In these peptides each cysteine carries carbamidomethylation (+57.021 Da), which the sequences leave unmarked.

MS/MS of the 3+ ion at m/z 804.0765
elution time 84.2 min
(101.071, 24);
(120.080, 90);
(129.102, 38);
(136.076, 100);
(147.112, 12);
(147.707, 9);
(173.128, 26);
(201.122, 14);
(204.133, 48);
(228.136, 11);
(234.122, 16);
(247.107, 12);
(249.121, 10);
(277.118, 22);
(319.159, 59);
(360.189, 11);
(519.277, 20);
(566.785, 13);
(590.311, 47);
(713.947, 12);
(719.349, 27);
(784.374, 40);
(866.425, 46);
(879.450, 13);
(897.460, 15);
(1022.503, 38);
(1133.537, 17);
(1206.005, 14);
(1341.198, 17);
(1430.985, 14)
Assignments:
mz,ion
147.112,y1 +K
204.133,y2 +G
319.159,y3 +D
519.277,y5 +TV
590.311,y6 +A
719.349,y7 +E
360.189,y7++
866.425,y8 +F
1022.503,y10 +GV
784.374,b8
897.460,b9 +I
129.102,y1-H2O
1133.537,y11-NH3
566.785,y11-H2O++
879.450,b9-H2O
173.128,internal LS-CO
201.122,internal LS
249.121,internal FE-CO
277.118,internal FE
101.071,Imm-Q
120.080,Imm-F
136.076,Imm-Y
What it could be:
* DKDGPLSAIYTVQGVFEATVDGK - 90%
Modified residues: none
Molecular formula: C107H168N26O37
Error: +0.5 ppm
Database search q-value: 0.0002
Measured neutral mass: 2409.208 Da
Order taken from the database: D1-A8, Y10-Q13, G14-V15, T19-V20

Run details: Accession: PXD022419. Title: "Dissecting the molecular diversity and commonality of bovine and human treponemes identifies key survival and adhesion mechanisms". The sample: material: cell pellet. Proteolysis was carried out with trypsin. Tandem mass spectra were obtained on Q Exactive.